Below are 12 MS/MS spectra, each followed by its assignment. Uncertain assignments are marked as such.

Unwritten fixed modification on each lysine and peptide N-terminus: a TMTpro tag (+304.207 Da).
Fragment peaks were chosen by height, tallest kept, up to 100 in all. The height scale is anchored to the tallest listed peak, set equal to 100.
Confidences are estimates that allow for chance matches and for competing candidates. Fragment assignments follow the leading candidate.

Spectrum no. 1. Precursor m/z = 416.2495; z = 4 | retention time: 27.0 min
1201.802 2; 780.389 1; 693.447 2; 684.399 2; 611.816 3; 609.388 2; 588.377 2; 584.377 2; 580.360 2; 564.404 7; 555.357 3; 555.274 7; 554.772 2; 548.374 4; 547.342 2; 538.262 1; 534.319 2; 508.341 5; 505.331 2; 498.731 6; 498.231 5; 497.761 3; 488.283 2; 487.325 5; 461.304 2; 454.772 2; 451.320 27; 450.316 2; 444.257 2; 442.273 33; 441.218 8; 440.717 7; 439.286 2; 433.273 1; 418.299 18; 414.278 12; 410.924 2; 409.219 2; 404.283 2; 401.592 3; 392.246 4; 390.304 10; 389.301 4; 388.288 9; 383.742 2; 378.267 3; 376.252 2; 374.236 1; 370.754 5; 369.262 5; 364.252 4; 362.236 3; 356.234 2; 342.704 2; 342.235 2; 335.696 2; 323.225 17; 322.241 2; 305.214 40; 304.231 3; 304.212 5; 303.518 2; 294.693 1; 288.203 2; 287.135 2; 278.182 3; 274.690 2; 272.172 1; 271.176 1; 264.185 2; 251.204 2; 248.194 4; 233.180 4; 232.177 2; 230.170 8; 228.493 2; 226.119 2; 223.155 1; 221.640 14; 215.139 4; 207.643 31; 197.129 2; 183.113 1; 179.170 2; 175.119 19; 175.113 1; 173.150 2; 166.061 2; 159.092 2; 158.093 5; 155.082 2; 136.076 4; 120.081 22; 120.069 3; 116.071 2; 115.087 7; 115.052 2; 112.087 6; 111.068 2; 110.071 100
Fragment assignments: 305.21 = intact tag | 442.27 = y4 | 120.08 = immonium F | 175.12 = y1 | 221.64 = y4++ | 112.09 = immonium R-NH3 | 487.33 = b2-H2O | 158.09 = y1-NH3 | 392.25 = b1 | 364.25 = a1 | 288.20 = y2 | 505.33 = b2 | 335.70 = y6++ | 271.18 = y5++
Proposed sequence: SIRFALEVPGLR - 45%; else none of these - 55%

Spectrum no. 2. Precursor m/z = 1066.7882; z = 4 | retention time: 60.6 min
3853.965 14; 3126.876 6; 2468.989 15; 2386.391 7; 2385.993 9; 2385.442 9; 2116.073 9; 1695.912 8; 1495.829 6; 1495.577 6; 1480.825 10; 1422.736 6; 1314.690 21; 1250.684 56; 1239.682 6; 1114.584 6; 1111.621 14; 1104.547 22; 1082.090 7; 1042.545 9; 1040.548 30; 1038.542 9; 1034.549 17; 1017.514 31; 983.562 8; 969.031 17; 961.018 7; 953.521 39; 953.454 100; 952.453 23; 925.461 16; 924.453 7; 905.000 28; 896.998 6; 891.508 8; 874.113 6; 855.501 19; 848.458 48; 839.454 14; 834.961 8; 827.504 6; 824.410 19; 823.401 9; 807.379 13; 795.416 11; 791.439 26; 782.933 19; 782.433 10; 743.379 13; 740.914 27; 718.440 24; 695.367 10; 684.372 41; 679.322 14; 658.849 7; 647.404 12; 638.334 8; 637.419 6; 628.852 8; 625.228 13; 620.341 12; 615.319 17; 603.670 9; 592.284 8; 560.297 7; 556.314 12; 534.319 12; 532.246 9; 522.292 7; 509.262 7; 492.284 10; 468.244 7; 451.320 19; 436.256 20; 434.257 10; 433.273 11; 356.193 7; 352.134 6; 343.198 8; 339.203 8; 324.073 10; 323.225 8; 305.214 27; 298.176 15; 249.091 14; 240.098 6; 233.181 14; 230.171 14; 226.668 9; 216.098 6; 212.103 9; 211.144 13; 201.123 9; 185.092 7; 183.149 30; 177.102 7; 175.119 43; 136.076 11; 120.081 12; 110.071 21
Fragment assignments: none made
Proposed sequence: not identified

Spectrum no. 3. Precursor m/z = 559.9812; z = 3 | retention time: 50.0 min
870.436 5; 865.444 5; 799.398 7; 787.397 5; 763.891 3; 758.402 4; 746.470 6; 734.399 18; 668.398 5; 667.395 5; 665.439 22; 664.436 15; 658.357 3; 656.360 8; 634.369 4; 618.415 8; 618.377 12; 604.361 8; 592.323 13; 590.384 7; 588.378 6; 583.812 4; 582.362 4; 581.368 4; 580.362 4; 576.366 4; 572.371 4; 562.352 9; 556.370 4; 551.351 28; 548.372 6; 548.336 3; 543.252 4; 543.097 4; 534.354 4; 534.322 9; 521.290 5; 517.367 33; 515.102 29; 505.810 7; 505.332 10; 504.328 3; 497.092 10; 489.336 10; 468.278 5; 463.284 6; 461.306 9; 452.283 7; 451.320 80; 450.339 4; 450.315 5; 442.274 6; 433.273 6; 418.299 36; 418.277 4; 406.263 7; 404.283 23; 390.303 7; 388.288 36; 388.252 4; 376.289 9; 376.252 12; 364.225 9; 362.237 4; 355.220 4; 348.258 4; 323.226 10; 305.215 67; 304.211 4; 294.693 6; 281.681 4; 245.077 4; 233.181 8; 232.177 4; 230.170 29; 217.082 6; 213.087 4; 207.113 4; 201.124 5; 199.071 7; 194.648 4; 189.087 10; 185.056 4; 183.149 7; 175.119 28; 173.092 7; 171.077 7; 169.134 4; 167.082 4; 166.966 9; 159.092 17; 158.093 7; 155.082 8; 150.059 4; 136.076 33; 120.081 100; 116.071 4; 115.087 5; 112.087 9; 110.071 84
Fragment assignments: none made
Proposed sequence: unidentified

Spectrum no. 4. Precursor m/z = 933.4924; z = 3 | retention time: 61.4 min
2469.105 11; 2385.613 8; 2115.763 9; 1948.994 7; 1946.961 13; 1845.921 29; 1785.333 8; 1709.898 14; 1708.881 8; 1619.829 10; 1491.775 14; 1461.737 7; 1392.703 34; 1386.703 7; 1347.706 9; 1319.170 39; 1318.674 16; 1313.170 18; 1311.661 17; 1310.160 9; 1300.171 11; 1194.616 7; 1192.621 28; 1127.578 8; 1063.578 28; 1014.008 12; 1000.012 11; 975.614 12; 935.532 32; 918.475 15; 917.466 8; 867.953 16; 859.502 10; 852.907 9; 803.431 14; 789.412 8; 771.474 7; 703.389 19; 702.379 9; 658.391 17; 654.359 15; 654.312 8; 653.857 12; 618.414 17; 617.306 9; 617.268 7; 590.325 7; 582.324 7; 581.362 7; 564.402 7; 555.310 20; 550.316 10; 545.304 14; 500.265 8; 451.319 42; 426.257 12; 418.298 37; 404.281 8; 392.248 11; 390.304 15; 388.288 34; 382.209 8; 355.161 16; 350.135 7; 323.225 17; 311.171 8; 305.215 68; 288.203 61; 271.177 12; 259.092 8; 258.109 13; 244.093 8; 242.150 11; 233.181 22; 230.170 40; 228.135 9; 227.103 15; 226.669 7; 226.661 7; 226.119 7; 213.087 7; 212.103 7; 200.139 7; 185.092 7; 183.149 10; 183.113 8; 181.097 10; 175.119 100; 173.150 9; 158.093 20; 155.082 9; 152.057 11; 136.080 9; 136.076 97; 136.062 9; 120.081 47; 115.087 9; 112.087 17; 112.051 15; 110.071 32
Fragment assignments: none made
Proposed sequence: unknown

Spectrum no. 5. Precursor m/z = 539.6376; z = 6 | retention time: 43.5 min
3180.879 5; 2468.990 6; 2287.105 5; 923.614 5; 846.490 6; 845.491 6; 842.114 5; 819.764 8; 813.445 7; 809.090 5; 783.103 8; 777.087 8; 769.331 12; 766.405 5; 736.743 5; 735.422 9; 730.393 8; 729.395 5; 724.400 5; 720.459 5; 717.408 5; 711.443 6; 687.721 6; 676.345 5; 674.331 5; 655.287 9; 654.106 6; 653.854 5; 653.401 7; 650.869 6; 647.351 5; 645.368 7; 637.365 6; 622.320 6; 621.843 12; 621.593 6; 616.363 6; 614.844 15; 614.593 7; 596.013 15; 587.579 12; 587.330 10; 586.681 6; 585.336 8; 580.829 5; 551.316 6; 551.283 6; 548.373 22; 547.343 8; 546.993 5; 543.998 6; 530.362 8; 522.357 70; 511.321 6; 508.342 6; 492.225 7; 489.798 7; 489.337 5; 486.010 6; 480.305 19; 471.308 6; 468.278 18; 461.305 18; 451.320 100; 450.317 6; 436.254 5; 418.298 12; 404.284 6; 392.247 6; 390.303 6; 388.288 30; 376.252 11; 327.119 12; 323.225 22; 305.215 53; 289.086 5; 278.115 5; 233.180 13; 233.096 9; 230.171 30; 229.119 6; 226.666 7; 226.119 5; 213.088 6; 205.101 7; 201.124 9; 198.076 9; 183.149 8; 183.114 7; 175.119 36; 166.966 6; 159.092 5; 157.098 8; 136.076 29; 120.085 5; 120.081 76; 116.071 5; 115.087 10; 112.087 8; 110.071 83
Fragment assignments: none made
Proposed sequence: unassigned

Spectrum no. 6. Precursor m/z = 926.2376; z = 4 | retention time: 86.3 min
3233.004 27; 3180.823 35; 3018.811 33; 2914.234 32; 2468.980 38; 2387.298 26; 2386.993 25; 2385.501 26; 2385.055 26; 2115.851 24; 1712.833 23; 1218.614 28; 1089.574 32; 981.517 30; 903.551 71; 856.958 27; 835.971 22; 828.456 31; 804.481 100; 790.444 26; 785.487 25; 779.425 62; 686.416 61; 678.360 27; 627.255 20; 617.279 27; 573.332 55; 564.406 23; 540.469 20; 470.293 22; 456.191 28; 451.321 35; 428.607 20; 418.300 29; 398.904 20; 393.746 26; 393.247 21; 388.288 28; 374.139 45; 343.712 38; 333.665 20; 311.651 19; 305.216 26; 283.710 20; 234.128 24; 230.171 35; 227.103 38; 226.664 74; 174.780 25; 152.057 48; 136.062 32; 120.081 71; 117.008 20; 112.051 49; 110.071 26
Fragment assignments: 120.08 = immonium F | 686.42 = b4 | 573.33 = b3 | 1089.57 = y9 | 828.46 = y7 | 1218.61 = y10 | 305.22 = intact tag | 785.49 = b5
Proposed sequence: GPNLVESAVPEM(ox)IPPTLFGLTEFNPEIQVSR - 60%; else none of these - 40%

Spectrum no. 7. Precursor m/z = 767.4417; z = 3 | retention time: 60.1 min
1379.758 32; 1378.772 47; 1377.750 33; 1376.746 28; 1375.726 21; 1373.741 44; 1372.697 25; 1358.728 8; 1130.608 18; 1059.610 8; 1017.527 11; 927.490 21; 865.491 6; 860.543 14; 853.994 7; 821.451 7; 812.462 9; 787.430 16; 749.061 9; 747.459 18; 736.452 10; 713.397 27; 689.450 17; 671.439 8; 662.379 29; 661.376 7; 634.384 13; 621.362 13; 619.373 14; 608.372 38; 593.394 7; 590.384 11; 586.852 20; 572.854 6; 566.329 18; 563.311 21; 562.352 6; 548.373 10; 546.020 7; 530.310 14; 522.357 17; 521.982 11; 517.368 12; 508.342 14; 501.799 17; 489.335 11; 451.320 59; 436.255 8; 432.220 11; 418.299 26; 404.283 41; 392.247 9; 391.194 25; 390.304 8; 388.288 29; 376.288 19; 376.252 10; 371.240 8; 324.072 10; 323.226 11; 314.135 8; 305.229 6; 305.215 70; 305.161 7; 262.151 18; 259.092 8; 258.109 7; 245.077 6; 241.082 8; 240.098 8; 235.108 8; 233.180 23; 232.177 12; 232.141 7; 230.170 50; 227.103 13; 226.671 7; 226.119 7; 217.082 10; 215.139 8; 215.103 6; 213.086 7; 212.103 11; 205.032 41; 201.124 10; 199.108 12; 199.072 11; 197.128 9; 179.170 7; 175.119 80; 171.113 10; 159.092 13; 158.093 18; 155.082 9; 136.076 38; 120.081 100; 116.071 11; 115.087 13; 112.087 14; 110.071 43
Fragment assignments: none made
Proposed sequence: not identified

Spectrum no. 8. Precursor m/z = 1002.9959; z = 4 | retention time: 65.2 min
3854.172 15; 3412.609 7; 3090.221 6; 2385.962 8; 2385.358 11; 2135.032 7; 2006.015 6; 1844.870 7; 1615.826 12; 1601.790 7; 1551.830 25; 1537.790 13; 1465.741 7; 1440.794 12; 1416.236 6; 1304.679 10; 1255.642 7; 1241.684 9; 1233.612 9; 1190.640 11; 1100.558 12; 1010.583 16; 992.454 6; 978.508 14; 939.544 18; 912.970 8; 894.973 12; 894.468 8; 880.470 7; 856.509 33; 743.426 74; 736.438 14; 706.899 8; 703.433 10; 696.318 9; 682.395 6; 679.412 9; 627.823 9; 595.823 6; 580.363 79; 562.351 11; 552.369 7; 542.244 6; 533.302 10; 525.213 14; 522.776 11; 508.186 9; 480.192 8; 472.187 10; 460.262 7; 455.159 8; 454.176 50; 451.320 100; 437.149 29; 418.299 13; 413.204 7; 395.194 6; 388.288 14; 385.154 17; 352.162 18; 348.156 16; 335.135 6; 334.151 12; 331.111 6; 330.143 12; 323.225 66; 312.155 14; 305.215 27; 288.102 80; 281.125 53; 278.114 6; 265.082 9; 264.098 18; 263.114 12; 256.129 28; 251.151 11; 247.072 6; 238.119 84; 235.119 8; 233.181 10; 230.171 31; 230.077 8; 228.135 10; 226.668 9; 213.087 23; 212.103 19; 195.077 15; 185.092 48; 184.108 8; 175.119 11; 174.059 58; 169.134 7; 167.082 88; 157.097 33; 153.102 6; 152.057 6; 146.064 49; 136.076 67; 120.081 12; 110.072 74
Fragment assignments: none made
Proposed sequence: no peptide assigned

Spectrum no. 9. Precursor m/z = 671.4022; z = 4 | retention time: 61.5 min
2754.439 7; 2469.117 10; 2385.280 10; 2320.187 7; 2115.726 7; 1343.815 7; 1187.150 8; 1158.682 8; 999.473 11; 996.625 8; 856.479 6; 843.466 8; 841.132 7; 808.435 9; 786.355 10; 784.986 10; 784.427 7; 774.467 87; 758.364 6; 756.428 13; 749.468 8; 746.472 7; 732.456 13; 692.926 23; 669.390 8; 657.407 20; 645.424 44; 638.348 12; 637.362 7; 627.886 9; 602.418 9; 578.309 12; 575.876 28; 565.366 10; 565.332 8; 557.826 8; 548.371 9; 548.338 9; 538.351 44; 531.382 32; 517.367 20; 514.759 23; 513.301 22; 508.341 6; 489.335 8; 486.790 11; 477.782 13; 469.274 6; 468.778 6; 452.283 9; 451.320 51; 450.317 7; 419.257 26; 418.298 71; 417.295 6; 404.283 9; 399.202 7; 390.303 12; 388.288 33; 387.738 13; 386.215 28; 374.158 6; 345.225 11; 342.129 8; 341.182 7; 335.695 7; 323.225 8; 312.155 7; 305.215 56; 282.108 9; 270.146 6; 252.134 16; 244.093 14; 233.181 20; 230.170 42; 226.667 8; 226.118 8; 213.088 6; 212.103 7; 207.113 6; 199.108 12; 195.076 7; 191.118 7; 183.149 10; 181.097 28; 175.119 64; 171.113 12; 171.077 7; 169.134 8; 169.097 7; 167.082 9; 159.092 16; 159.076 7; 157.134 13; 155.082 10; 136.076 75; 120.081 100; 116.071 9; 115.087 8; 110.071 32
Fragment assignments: none made
Proposed sequence: no confident match

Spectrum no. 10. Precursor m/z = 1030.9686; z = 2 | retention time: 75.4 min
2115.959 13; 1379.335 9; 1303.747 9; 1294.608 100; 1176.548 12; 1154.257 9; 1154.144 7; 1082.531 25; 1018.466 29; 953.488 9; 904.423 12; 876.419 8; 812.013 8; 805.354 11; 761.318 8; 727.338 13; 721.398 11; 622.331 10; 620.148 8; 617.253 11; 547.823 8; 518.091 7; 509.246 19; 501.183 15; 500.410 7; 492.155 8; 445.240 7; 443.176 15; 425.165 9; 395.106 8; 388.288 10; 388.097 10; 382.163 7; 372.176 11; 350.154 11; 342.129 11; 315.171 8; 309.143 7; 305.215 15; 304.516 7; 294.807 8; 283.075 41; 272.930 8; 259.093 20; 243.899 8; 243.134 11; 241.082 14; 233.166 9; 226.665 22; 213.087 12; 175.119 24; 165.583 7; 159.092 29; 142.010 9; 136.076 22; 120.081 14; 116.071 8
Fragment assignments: none made
Proposed sequence: no confident match

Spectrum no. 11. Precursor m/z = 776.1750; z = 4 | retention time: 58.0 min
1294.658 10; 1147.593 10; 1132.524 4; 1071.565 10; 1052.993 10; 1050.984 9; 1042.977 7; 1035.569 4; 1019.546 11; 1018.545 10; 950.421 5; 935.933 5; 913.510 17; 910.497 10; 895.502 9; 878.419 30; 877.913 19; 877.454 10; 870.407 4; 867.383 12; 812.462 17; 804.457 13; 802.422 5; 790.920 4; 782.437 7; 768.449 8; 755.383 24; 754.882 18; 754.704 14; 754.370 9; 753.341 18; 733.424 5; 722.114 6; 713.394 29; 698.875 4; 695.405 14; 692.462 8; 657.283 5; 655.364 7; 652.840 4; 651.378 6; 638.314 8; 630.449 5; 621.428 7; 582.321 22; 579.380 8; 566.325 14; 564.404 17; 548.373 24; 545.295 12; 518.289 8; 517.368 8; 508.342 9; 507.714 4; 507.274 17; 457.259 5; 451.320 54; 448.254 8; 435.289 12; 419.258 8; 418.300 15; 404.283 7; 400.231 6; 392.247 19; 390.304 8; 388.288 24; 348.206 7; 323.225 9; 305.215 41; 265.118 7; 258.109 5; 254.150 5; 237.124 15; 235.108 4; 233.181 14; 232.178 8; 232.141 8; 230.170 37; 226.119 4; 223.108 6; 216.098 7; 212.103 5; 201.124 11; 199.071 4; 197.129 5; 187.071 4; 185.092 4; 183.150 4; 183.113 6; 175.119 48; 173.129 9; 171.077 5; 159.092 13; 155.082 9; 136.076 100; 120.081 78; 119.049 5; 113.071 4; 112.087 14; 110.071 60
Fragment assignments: 110.07 = immonium H | 451.32 = y1 | 305.22 = intact tag | 418.30 = b1 | 112.09 = immonium R-NH3 | 159.09 = immonium W | 804.46 = b4 | 1019.55 = y15-NH3++ | 1071.57 = b17++ | 692.46 = y3 | 579.38 = y2 | 390.30 = a1 | 733.42 = b3
Proposed sequence: LWEAVSGAQPVGREEVEHMIQK - 70%; else none of these - 30%

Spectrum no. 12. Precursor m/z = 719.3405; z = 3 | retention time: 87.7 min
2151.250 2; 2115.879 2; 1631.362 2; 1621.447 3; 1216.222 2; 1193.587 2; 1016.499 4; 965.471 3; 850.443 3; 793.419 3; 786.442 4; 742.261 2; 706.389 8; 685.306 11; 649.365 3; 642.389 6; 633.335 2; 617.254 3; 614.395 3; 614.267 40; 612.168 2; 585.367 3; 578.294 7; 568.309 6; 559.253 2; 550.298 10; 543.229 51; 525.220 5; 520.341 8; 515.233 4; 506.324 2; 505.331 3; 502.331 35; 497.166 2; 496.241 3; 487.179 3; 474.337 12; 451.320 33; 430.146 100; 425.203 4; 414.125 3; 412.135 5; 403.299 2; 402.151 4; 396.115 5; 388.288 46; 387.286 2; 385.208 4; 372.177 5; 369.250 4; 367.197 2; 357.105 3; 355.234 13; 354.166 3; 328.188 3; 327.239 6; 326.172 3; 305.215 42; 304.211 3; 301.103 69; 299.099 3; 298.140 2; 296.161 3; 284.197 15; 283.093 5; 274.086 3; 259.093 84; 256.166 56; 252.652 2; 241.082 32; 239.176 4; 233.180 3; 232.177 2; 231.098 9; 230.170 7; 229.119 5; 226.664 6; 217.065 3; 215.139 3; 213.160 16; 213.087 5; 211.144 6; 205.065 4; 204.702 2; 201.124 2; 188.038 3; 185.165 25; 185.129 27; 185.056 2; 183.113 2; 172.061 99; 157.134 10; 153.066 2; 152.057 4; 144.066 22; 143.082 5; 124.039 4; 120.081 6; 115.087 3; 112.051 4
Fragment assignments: none made
Proposed sequence: no confident match

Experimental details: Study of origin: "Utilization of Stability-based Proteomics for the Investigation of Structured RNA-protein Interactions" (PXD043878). This one is from Homo sapiens. Digestion: trypsin. Fragmentation by HCD; spectra measured on Orbitrap Exploris 480.